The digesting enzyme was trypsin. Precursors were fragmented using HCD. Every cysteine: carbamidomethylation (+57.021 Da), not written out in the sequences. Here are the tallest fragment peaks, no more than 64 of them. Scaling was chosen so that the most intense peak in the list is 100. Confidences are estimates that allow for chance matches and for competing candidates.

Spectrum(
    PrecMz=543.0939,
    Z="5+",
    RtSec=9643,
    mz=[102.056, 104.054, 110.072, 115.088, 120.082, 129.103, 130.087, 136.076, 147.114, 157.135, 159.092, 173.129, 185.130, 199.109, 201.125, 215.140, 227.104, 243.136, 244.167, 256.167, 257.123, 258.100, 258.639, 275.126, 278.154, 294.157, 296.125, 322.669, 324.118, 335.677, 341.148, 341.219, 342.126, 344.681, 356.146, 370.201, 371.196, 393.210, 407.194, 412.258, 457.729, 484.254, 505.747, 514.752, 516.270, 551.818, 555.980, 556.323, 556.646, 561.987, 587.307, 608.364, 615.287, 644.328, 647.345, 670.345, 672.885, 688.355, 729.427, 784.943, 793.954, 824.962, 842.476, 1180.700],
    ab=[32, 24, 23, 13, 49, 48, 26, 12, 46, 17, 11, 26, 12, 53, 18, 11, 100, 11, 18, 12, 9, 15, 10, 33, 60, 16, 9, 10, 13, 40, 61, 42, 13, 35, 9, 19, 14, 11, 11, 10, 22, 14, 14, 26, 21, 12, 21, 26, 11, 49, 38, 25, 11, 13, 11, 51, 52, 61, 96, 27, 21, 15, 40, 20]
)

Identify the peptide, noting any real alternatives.
  HHLGAATPENPEIELLRLELAEMK: 0.99

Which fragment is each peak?
immonium E = 102.056, immonium M = 104.054, immonium H = 110.072, y1-18 = 129.103, y1-17 = 130.087, y1 = 147.114, int(LA-28) = 157.135, int(LA) = 185.130, int(TP) = 199.109, int(EI-28) = 215.140, int(PE) = 227.104, int(EI) = 243.136, b5^2 = 258.639, b2 = 275.126, y2 = 278.154, b6^2 = 294.157, b7-18^2 = 335.677, int(PEN) = 341.148, b7^2 = 344.681, b3-18 = 370.201, b8^2 = 393.210, y3 = 407.194, b9^2 = 457.729, b10-18^2 = 505.747, b10^2 = 514.752, b5 = 516.270, y9^2 = 551.818, y14^3 = 561.987, b6 = 587.307, y10^2 = 608.364, b7-18 = 670.345, y11^2 = 672.885, b7 = 688.355, y12^2 = 729.427, y13-18^2 = 784.943, y13^2 = 793.954, y14^2 = 842.476

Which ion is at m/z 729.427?
The identity of the m/z 729.427 peak is y12^2: the last 12 residues (IELLRLELAEMK), charge 2+.

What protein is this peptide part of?
c-Myc-binding protein (MYCBP, Q99417), residues 50 to 73.

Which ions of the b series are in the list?
b2, b5, b6, b7, b8, b9 and b10.

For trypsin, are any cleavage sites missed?
1, on the C-terminal side of R17.